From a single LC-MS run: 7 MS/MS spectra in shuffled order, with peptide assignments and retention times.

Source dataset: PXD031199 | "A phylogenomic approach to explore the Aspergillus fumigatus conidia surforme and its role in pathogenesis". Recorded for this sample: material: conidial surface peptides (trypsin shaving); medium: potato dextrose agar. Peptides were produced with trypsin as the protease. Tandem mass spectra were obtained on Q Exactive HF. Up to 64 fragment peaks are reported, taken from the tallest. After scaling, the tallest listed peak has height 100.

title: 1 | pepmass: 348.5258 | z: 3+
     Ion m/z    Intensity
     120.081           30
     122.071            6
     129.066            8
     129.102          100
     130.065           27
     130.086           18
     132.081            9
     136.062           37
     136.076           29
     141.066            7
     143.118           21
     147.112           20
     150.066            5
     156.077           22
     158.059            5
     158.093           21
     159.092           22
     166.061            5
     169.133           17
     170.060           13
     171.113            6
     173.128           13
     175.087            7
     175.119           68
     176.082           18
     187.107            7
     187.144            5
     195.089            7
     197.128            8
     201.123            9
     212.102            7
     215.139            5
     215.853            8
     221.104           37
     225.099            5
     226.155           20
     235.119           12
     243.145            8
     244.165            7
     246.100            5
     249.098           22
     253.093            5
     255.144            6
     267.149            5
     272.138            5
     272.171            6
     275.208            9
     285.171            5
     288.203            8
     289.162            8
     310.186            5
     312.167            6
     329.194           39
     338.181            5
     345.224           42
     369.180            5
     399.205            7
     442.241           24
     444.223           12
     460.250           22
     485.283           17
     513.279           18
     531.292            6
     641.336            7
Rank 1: AVRDAADGLR (confidence 0.99)
Fragment ions: 175.119 (y1), 345.224 (y3), 442.241 (b4), 460.250 (y4), 143.118 (a2), 158.093 (y1-NH3), 513.279 (b5), 485.283 (a5), 288.203 (y2), 531.292 (y5), 171.113 (b2), 310.186 (b3-NH3)
RT (min): 26.4

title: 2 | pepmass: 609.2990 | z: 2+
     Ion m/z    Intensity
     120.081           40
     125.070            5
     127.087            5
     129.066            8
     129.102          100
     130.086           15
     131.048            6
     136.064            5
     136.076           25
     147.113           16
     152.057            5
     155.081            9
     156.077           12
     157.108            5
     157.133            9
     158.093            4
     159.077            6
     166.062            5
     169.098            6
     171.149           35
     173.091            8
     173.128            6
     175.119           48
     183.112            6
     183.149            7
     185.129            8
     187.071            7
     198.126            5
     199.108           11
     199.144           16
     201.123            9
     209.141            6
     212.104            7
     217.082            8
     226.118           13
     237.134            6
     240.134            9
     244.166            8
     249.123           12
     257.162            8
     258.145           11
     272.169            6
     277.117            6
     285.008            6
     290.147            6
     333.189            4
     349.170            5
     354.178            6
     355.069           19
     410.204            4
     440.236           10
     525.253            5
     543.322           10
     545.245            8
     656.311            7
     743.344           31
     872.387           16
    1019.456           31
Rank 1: VVFESSEQHR (confidence 0.99)
Fragment ions: 175.119 (y1), 120.081 (immonium F), 171.149 (a2), 743.344 (y6), 1019.456 (y8), 199.144 (b2), 872.387 (y7), 440.236 (y3), 656.311 (y5), 157.108 (y1-H2O), 158.093 (y1-NH3)
RT (min): 27.7

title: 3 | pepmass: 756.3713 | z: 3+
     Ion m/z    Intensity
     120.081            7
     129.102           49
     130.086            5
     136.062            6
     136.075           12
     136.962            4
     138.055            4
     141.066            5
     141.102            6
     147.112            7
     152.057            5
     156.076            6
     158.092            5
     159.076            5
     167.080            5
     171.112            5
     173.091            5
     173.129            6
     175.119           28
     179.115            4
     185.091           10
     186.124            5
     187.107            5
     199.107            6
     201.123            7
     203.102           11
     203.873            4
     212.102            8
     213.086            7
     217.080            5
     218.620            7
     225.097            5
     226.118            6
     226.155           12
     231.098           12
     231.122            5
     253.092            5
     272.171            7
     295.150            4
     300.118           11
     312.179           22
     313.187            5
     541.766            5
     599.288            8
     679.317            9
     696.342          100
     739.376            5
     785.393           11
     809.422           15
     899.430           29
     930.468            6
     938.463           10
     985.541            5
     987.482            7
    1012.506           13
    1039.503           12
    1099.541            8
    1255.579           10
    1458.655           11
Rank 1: RAPTGTNSNLSETEIPSAEHR (confidence 0.99)
Fragment ions: 696.342 (y6), 899.430 (b9), 175.119 (y1), 312.179 (y2), 809.422 (y7), 1012.506 (b10), 1039.503 (y9), 231.098 (int ET), 785.393 (b8), 1458.655 (b14), 203.102 (int ET-CO), 185.091 (int PS), 1255.579 (y11), 938.463 (y8), 679.317 (y6-NH3), 599.288 (y5), 1099.541 (b11), 213.086 (int ET-H2O), 201.123 (int LS), 199.107 (int PT), 173.129 (int LS-CO), 217.080 (int SE), 167.080 (int PS-H2O), 159.076 (int TG), 541.766 (b11-NH3++), 171.112 (int PT-CO), 158.092 (y1-NH3), 141.066 (int TG-H2O), 295.150 (y2-NH3)
RT (min): 36.0

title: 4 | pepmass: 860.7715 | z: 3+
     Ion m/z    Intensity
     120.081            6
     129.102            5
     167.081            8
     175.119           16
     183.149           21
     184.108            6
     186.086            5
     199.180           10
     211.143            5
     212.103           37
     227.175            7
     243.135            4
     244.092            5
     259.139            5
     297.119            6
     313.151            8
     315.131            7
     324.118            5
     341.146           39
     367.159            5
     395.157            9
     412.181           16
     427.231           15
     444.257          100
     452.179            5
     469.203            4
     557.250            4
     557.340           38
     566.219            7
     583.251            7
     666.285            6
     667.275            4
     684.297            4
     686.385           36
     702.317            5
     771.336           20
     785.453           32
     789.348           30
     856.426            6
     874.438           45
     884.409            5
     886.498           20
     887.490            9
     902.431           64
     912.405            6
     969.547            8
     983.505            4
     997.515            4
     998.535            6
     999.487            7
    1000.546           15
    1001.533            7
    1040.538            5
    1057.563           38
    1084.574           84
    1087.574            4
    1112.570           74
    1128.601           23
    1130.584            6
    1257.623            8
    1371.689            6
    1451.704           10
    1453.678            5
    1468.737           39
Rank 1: DARGSASGSLPIPNEAGNTVEIPATR (confidence 0.99)
Fragment ions: 444.257 (y4), 1084.574 (a12), 1112.570 (b12), 902.431 (b10), 874.438 (a10), 341.146 (int PNE), 1468.737 (y14), 1057.563 (y10), 557.340 (y5), 212.103 (int PN), 686.385 (y6), 785.453 (y7), 789.348 (b9), 1128.601 (y11), 183.149 (int LP-CO), 771.336 (b9-H2O), 886.498 (y8), 175.119 (y1), 412.181 (int PNEA), 427.231 (y4-NH3), 1000.546 (y9), 1451.704 (y14-NH3), 583.251 (int PNEAGN), 999.487 (b11), 315.131 (int NEA), 184.108 (int PN-CO), 1371.689 (y13), 297.119 (int NEA-H2O), 211.143 (int LP), 244.092 (int NE), 1040.538 (y10-NH3), 702.317 (b8), 259.139 (y2-NH3), 469.203 (int PNEAG), 243.135 (int EI)
RT (min): 50.2

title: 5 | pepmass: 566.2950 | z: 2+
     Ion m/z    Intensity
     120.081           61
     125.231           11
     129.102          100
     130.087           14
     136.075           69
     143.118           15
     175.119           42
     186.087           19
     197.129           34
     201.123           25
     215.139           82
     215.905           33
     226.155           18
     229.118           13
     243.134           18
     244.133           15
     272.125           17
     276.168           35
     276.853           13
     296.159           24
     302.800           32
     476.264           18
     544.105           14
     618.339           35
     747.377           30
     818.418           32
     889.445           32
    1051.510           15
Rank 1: ELAAEAAAVMR (confidence 0.99)
Fragment ions: 215.139 (a2), 175.119 (y1), 618.339 (y6), 818.418 (y8), 889.445 (y9), 747.377 (y7), 296.159 (b3-H2O), 476.264 (y4), 243.134 (b2), 272.125 (int AAE)
RT (min): 46.7

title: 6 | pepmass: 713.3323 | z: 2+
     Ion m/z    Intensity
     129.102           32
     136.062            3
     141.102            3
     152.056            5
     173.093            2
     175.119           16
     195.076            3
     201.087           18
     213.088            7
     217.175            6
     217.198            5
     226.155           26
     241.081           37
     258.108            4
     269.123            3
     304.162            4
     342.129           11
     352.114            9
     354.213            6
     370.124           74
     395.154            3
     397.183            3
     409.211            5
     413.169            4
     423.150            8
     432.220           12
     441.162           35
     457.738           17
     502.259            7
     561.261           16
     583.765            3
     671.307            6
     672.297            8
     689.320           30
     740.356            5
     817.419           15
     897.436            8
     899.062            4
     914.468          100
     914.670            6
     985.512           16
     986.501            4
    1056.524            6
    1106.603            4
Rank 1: [Gln->pyro-Glu]-QEEAAPKQEQER (confidence 0.99)
Fragment ions: 914.468 (y7), 370.124 (b3), 241.081 (b2), 441.162 (b4), 689.320 (y5), 226.155 (int PK), 201.087 (int EA), 457.738 (y7++), 175.119 (y1), 985.512 (y8), 561.261 (y4), 817.419 (y6), 432.220 (y3), 342.129 (a3), 352.114 (b3-H2O), 897.436 (y7-NH3), 423.150 (b4-H2O), 672.297 (y5-NH3), 213.088 (a2), 354.213 (int PKQ), 671.307 (y5-H2O), 409.211 (y6++), 740.356 (int PKQEQE), 304.162 (y2), 258.108 (int QE), 413.169 (a4), 173.093 (int EA-CO)
RT (min): 21.4

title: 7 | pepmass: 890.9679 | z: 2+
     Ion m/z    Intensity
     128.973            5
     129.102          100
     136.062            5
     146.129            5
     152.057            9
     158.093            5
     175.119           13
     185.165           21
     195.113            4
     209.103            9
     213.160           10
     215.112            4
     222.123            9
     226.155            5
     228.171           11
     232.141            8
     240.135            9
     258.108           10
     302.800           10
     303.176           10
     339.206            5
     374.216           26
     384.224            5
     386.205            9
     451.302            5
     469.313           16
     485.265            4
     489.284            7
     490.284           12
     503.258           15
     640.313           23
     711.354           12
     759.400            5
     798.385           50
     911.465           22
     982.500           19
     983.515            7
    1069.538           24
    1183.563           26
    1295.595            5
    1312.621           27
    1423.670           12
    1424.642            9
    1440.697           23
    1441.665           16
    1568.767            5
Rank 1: IVKQENSAISAHEAAGR (confidence 0.99)
Fragment ions: 798.385 (y8), 1312.621 (y13), 374.216 (y4), 1069.538 (y11), 640.313 (y6), 1440.697 (y14), 911.465 (y9), 185.165 (a2), 982.500 (y10), 469.313 (b4), 503.258 (y5), 175.119 (y1), 1423.670 (y14-NH3), 711.354 (y7), 228.171 (int VK), 258.108 (int QE), 303.176 (y3), 213.160 (b2), 209.103 (int AH), 386.205 (int KQE), 232.141 (y2), 1295.595 (y13-NH3), 158.093 (y1-NH3), 451.302 (b4-H2O), 1568.767 (y15), 215.112 (y2-NH3)
RT (min): 25.5